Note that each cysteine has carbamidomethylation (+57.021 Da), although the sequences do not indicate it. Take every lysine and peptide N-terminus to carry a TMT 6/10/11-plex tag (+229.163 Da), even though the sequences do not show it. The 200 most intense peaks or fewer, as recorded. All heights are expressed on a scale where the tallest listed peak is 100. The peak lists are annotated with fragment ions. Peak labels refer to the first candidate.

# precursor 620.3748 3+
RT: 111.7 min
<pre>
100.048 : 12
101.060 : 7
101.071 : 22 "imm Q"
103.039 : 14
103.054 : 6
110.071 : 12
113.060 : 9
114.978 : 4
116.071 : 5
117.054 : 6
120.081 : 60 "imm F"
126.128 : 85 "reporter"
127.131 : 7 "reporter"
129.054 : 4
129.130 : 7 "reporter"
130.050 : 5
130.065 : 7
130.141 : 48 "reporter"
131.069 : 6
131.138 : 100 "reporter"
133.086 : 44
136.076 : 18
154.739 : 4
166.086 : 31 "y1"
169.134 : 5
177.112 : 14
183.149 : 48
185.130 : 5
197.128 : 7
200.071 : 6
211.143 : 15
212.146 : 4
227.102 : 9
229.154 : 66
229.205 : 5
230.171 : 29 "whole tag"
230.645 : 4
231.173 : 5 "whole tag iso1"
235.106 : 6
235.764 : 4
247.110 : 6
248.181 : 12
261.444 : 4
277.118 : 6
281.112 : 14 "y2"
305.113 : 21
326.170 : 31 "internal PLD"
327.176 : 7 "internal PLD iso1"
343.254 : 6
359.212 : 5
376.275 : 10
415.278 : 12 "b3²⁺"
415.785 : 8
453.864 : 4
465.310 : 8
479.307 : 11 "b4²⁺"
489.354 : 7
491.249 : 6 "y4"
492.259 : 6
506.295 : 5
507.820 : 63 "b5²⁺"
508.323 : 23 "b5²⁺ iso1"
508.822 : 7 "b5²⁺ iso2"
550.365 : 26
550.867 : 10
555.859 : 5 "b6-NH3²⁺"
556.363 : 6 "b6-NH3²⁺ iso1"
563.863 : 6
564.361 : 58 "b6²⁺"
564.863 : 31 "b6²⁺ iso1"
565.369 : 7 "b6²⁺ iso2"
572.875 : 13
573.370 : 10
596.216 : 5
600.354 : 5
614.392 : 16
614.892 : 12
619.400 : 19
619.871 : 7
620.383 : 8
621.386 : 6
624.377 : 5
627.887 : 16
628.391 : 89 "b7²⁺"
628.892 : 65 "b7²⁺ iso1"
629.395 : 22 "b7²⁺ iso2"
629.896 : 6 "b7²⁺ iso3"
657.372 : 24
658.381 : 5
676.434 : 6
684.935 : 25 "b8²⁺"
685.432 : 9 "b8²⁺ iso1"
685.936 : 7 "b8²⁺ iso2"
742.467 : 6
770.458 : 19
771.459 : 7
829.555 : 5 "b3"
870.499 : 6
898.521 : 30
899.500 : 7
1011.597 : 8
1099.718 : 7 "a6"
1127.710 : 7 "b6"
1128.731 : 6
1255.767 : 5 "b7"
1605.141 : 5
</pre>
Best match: KLEQGIQLPLDF (99%)
Theoretical neutral mass: 1858.0970 Da
Precursor error: +3.0 ppm
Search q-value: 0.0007
Termini: one end was not made by the enzyme
Stretches of unproven order: K1-E3, P9-L10

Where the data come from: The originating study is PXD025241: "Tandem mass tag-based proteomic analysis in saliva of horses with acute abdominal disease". Sample: Equus caballus. Experimental condition: material: saliva; mixed conditions: acute abdominal disease and healthy horses with pooled internal standard. Digested with trypsin. Instrument = Q Exactive Plus.